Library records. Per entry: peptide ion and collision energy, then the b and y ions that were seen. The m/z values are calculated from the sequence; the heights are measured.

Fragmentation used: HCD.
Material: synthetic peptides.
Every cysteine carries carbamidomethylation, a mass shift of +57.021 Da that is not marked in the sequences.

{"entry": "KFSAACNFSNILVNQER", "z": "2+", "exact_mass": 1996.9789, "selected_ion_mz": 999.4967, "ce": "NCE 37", "mz": [1072.5746, 546.2631, 1219.6429, 1493.7166, 1333.6859, 758.4155, 645.3315, 175.1190, 1564.7537, 985.5425, 871.4996, 1722.8228, 432.2201, 276.1707, 1635.7908, 505.2769, 434.2398, 304.1616, 363.2027, 665.3076, 779.3505, 1869.8912], "relInt": [1.00, 0.72, 0.67, 0.67, 0.60, 0.59, 0.54, 0.48, 0.35, 0.29, 0.28, 0.26, 0.21, 0.19, 0.19, 0.14, 0.12, 0.11, 0.11, 0.06, 0.06, 0.06], "annotation": ["y9", "y4", "y10", "y12", "y11", "y6", "y5", "y1", "y13", "y8", "y7", "y15", "y3", "b2", "y14", "b5", "b4", "y2", "b3", "b6", "b7", "y16"]}

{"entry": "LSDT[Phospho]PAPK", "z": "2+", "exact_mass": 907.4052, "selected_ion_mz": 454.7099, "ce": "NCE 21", "mz": [795.3284, 708.2964, 244.1656, 201.1234, 412.2554, 147.1128, 398.1678, 593.2695, 497.1643, 316.1503, 354.6518], "relInt": [1.00, 0.55, 0.49, 0.28, 0.24, 0.06, 0.06, 0.05, 0.04, 0.02, 0.02], "annotation": ["y7", "y6", "y2", "b2", "y4", "y1", "y7++", "y5", "b4", "b3", "y6++"]}

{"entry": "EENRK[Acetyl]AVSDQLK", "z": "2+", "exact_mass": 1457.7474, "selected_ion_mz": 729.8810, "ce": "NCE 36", "mz": [1071.5065, 1199.5651, 147.1128, 869.4476, 770.3792, 260.1969, 590.3144, 1312.6492, 600.8384, 956.4796, 529.2365, 699.3420, 388.2554, 760.4199, 385.6932, 435.2274, 503.2824, 689.3828, 536.2569, 930.5255, 259.0925, 478.7434, 600.2862], "relInt": [1.00, 0.42, 0.37, 0.36, 0.25, 0.24, 0.14, 0.11, 0.10, 0.10, 0.09, 0.09, 0.08, 0.06, 0.05, 0.05, 0.05, 0.05, 0.04, 0.04, 0.02, 0.02, 0.02], "annotation": ["b9", "b10", "y1", "b7", "b6", "y2", "y5", "b11", "y10++", "b8", "b4", "b5", "y3", "y7", "b6++", "b7++", "y4", "y6", "b9++", "y8", "b2", "b8++", "b10++"]}

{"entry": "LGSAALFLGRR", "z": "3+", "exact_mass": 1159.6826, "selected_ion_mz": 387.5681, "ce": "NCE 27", "mz": [524.3065, 495.7958, 452.2798, 416.7612, 171.1128, 175.1190, 381.2427, 388.2415, 648.3940, 324.7007, 501.3256], "relInt": [1.00, 0.32, 0.08, 0.07, 0.05, 0.03, 0.03, 0.02, 0.02, 0.01, 0.01], "annotation": ["y10++", "y9++", "y8++", "y7++", "b2", "y1", "y6++", "y3", "y5", "y5++", "y4"]}

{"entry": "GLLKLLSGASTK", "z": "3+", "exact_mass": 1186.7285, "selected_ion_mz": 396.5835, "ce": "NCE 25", "mz": [550.2831, 509.3188, 463.2511, 776.4512, 525.3759, 452.7767, 663.3672, 335.1925, 171.1128, 638.4600, 275.6452, 406.2296, 248.1605, 284.1969, 412.2918, 147.1128, 782.5134, 203.6185, 232.1292, 725.4920, 904.5462, 565.8608], "relInt": [1.00, 0.97, 0.72, 0.70, 0.47, 0.45, 0.34, 0.31, 0.29, 0.22, 0.20, 0.20, 0.10, 0.10, 0.10, 0.09, 0.05, 0.03, 0.03, 0.03, 0.02, 0.01], "annotation": ["y6", "y10++", "y5", "y8", "b5", "y9++", "y7", "y3", "b2", "b6", "y6++", "y4", "y2", "b3", "b4", "y1", "b8", "y4++", "y5++", "b7", "y9", "y11++"]}

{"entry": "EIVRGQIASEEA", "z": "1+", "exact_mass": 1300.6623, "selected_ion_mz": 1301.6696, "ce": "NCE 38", "mz": [243.1339, 498.3035, 1212.6219, 555.3250, 1083.5793, 342.2024, 683.3835, 1172.6270, 796.4676], "relInt": [1.00, 0.51, 0.50, 0.39, 0.25, 0.19, 0.19, 0.14, 0.10], "annotation": ["b2", "b4", "b11", "b5", "b10", "b3", "b6", "y11", "b7"]}